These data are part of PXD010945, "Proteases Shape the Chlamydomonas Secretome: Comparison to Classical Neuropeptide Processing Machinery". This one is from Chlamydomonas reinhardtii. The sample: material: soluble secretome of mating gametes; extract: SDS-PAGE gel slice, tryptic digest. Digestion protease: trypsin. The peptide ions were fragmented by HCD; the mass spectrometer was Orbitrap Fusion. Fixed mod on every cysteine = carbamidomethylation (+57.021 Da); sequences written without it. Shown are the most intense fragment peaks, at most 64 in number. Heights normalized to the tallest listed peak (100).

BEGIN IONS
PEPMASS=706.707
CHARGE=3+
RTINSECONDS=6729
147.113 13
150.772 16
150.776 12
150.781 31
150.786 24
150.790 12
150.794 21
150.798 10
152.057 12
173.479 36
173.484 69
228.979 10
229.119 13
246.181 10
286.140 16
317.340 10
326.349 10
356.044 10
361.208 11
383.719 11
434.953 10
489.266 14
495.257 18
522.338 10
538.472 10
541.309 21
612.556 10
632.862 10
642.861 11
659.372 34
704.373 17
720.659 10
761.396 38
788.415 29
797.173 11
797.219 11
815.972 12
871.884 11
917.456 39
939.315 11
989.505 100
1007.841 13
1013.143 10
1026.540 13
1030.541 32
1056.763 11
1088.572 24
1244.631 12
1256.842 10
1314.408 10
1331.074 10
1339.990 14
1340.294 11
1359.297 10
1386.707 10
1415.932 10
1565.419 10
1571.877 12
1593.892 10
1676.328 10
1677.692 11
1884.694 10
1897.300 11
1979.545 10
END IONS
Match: RAAELYGLDVLEEGIQDVK
Chance of being right: 0.99
Mods: none
Chemical formula: C93H152N24O32
Monoisotopic mass: 2117.1004 Da
Bond coverage: 13 of 18
Organism: Chlamydomonas reinhardtii
Neutral mass: 2117.099 Da
Stretches of unproven order: R1-L5, G14-I15
Interpreted peaks: 147.113 y1+ +K; 246.181 y2+ +V; 361.208 y3+ +D; 489.266 y4+ +Q; 659.372 y6+ +GI; 788.415 y7+ +E; 917.456 y8+ +E; 1030.541 y9+ +L; 1244.631 y11+ +DV; 541.309 b5+; 704.373 b6+ +Y; 761.396 b7+ +G; 989.505 b9+ +LD; 495.257 b9++; 1088.572 b10+ +V; 286.140 int(GLD)